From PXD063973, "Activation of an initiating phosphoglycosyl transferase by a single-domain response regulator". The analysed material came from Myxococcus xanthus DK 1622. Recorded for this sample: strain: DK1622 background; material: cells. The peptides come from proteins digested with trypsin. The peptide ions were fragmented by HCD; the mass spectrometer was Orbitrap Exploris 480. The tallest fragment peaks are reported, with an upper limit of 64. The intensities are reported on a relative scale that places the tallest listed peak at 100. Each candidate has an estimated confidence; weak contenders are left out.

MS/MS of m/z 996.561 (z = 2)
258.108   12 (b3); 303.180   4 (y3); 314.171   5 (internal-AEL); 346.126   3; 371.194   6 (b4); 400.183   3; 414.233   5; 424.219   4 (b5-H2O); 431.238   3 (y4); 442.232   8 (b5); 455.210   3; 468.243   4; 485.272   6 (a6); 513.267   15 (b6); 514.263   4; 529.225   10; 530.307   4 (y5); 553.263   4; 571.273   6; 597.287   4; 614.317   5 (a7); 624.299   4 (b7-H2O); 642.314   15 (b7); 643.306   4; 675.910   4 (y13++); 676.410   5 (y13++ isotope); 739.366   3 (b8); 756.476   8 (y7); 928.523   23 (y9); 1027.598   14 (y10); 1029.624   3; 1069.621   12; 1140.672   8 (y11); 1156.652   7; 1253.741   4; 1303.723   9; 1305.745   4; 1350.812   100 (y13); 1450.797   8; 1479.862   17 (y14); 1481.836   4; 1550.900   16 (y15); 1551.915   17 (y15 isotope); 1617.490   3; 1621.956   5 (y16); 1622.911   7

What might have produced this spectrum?
#1 GAELAAEPILVGDLLVQGAR: 99%
Probably co-isolated: SEEPVFFSPALGAWVVTR (2+), giving 346.126 = b3, 1069.621 = y10, 1156.652 = y11, 1303.723 = y12, 1450.797 = y13